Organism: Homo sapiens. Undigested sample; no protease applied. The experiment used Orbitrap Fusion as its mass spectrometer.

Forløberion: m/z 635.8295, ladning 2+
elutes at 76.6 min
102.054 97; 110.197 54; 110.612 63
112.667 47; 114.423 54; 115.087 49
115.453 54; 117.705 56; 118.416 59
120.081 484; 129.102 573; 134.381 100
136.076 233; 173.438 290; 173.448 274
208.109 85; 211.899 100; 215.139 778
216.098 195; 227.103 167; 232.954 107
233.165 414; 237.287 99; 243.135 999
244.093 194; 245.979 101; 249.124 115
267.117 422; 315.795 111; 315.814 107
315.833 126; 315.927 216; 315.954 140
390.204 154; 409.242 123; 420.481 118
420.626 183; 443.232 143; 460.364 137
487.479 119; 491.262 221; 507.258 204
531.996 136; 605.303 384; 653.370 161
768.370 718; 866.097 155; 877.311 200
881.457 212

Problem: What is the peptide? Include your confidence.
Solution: LEFIYNKTGW [very strong, 99%]

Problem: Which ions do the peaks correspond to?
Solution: 491.262 -> y4; 605.303 -> y5; 768.370 -> y6; 881.457 -> y7; 243.135 -> b2; 390.204 -> b3; 215.139 -> a2; 507.258 -> YNKT internal; 102.054 -> Imm-E; 120.081 -> Imm-F; 136.076 -> Imm-Y

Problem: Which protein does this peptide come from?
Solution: Dolichyl-diphosphooligosaccharide--protein glycosyltransferase subunit TUSC3 (TUSC3, Q13454), residues 222 to 231.

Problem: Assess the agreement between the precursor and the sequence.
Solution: The theoretical value, m/z 635.8270, yields a relative error of +4.0 ppm.

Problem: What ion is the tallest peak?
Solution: The peak at m/z 243.135 comes from b2, that is, the first 2 residues (LE), charge 1+.